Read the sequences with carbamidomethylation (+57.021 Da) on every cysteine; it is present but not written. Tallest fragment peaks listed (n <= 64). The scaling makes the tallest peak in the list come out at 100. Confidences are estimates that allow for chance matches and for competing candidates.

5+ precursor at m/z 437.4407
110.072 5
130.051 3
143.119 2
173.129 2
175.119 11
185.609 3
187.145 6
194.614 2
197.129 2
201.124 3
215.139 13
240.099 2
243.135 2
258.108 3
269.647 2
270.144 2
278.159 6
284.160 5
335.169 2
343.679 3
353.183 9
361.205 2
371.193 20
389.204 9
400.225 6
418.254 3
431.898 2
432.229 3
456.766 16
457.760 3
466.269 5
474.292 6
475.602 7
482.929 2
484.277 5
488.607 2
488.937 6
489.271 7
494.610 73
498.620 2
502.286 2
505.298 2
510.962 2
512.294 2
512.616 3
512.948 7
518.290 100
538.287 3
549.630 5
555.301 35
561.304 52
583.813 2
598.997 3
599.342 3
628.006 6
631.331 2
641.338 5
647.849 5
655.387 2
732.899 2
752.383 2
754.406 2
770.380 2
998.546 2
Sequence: LTSSLEAGLQRDLLMHSRR [confident]
Modifications: none
Molecular formula: C91H159N31O29S
Theoretical neutral mass: 2182.1641 Da
Precursor mass error: +1.4 ppm
Taxon: Homo sapiens
Peak annotations: 110.072 immonium H, 173.129 internal-SL-CO, 175.119 y1, 187.145 a2, 197.129 b2-H2O, 201.124 internal-SL, 215.139 b2, 240.099 internal-EAG-H2O, 243.135 internal-LE, 258.108 internal-EAG, 269.647 y4-NH3(2+), 278.159 y4(2+), 284.160 b3-H2O, 335.169 y5-NH3(2+), 343.679 y5(2+), 371.193 b4-H2O, 389.204 b4, 400.225 y6(2+), 418.254 y3, 456.766 y7(2+), 474.292 a5, 475.602 y11(3+), 484.277 b5-H2O, 494.610 y12(3+), 502.286 b5, 518.290 y13(3+), 538.287 y4-NH3, 561.304 y14(3+), 583.813 y9-NH3(2+), 598.997 y15(3+), 628.006 y16(3+), 631.331 b6, 647.849 y10-NH3(2+), 732.899 y12-NH3(2+)

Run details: In terms of species, the sample is from Homo sapiens. Enzymatic digestion was performed using trypsin. Fragmentation method: HCD.